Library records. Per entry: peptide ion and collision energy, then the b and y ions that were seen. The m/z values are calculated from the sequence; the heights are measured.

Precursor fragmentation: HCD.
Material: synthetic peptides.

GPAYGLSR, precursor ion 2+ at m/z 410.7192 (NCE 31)
155.08/1.00 = b2;
175.12/0.51 = y1;
226.12/0.59 = b3;
262.15/0.07 = y2;
333.68/0.02 = y6++;
375.24/0.12 = y3;
382.21/0.11 = y7++;
389.18/0.06 = b4;
432.26/0.87 = y4;
559.29/0.01 = b6;
595.32/0.88 = y5;
666.36/0.82 = y6

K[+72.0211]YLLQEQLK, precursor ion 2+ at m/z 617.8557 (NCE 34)
147.11/0.25 = y1;
260.20/0.12 = y2;
364.19/0.51 = b2;
388.26/0.11 = y3;
477.27/0.43 = b3;
517.30/0.21 = y4;
590.35/0.04 = b4;
645.36/0.27 = y5;
718.41/0.01 = b5;
758.44/0.58 = y6;
847.46/0.02 = b6;
871.52/1.00 = y7;
1034.59/0.40 = y8

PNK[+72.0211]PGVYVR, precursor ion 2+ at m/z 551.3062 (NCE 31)
175.12/0.18 = y1;
212.10/0.34 = b2;
274.19/0.02 = y2;
345.70/0.05 = y6++;
412.22/0.41 = b3;
414.72/0.01 = b7++;
437.25/0.09 = y3;
445.76/0.04 = y7++;
464.25/0.01 = b8++;
502.78/0.01 = y8++;
509.27/0.01 = b4;
536.32/0.01 = y4;
566.29/0.01 = b5;
593.34/0.10 = y5;
665.36/0.01 = b6;
690.39/1.00 = y6;
828.43/0.01 = b7;
890.51/0.20 = y7;
927.49/0.01 = b8;
1004.55/0.13 = y8

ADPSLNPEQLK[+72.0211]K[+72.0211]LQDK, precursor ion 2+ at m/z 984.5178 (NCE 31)
147.11/0.23 = y1;
187.07/0.08 = b2;
262.14/0.29 = y2;
284.12/0.08 = b3;
371.16/0.31 = b4;
390.20/0.19 = y3;
484.24/0.32 = b5;
503.28/0.35 = y4;
598.28/0.50 = b6;
633.32/0.04 = b11++;
685.88/0.23 = y10++;
695.34/0.08 = b7;
703.40/0.54 = y5;
733.38/0.01 = b12++;
742.90/0.03 = y11++;
799.44/0.02 = y12++;
824.38/0.06 = b8;
842.96/0.01 = y13++;
891.49/0.27 = y14++;
903.51/0.23 = y6;
911.47/0.02 = b15++;
952.44/0.01 = b9;
1016.60/0.11 = y7;
1065.52/0.02 = b10;
1144.66/0.16 = y8;
1265.64/0.01 = b11;
1273.70/0.05 = y9;
1370.75/1.00 = y10;
1484.80/0.39 = y11;
1597.88/0.03 = y12;
1684.91/0.03 = y13